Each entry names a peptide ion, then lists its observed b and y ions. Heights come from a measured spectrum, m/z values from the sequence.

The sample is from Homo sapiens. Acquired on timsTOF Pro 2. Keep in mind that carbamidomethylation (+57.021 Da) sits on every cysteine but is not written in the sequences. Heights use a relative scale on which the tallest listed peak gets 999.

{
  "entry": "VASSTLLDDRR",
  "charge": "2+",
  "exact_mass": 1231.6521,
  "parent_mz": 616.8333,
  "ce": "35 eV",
  "peak_list": [[345.1768,999,"b4"],[787.4421,951,"y6"],[331.2201,880,"y2"],[674.3580,880,"y5"],[787.4196,820,"b8"],[446.2470,809,"y3"],[561.2739,488,"y4"],[1058.5476,488,"b10"],[902.4465,428,"b9"],[559.3086,119,"b6"]]
}

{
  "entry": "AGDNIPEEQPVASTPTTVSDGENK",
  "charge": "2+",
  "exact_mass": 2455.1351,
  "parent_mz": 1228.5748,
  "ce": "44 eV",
  "peak_list": [[562.2467,999,"y5"],[1306.6121,851,"y13"],[568.2725,752,"b6"],[748.3472,654,"y7"],[1235.5750,617,"y12"],[1148.5430,555,"y11"],[649.2787,493,"y6"],[1308.6067,493,"b13"],[447.2198,456,"y4"],[1047.4952,333,"y10"],[471.2198,271,"b5"]]
}

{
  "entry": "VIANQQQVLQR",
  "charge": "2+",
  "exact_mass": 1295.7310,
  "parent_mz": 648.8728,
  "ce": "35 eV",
  "peak_list": [[643.3886,999,"y5"],[899.5057,985,"y7"],[284.1969,835,"b3"],[515.3300,712,"y4"],[416.2616,698,"y3"],[771.4471,671,"y6"],[526.2984,657,"b5"],[1013.5486,602,"y8"],[881.4839,561,"b8"],[654.3569,342,"b6"],[1084.5858,260,"y9"]]
}

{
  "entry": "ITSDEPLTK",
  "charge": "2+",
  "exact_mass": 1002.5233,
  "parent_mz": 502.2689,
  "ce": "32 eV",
  "peak_list": [[248.1605,999,"y2"],[458.2973,948,"y4"],[890.4465,737,"y8"],[789.3989,642,"y7"],[643.2933,598,"b6"],[417.1980,423,"b4"],[587.3399,153,"y5"]]
}

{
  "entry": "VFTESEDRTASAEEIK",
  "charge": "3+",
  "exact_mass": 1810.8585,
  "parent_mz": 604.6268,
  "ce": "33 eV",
  "peak_list": [[783.3681,999,"y14^2"],[668.3230,641,"y12^2"],[732.8442,373,"y13^2"],[560.2856,343,"y10^2"],[848.4360,261,"y8"],[747.3883,246,"y7"],[676.3512,239,"y6"],[260.1969,220,"y2"],[389.2395,212,"y3"],[856.9023,149,"y15^2"],[348.1918,142,"b3"],[518.2820,112,"y4"],[564.2664,86,"b5"],[247.1441,45,"b2"]]
}

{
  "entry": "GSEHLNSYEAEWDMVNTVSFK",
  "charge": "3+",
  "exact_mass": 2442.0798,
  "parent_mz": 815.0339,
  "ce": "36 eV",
  "peak_list": [[874.8647,999,"b15^2"],[982.4100,884,"b17^2"],[725.3213,861,"b7"],[524.2463,827,"b5"],[759.8102,815,"b13^2"],[1088.4644,769,"b10"],[695.3723,655,"y6"],[1017.4272,632,"b9"],[480.2816,562,"y4"],[294.1812,551,"y2"],[581.3293,551,"y5"],[1217.5070,471,"b11"],[888.3846,459,"b8"],[925.4811,436,"y8"],[1040.5081,368,"y9"]]
}